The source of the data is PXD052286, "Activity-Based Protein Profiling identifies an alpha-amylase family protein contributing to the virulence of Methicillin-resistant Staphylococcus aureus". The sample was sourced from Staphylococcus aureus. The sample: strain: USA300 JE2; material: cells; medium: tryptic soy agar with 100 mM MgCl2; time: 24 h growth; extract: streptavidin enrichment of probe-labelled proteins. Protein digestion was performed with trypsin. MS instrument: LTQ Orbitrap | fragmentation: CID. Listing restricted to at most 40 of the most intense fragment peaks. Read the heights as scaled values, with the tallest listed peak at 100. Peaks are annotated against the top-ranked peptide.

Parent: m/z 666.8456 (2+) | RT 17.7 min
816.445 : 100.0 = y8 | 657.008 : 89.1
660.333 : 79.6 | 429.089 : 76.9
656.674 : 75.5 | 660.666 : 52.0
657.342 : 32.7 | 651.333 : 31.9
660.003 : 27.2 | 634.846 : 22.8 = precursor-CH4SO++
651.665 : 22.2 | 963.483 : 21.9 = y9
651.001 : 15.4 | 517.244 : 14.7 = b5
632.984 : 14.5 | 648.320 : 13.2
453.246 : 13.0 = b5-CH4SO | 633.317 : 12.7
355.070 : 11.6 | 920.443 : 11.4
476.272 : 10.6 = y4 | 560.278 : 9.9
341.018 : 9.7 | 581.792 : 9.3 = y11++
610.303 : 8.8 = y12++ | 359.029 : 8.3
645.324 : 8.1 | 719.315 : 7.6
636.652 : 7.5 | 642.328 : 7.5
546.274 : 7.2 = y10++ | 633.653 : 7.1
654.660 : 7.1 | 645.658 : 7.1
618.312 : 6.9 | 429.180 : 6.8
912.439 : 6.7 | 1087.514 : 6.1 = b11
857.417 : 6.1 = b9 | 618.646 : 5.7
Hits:
1. IGAQM[Oxidation]PGSVTEVK (firm)
Modified residues: oxidation on M5
Calculated monoisotopic mass: 1331.6755 Da
Share of listed intensity explained: 25%
Bonds covered: 7 of 12
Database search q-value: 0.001
Neutral mass: 1331.677 Da
Stretches of unproven order: P6-V9, T10-E11, V12-K13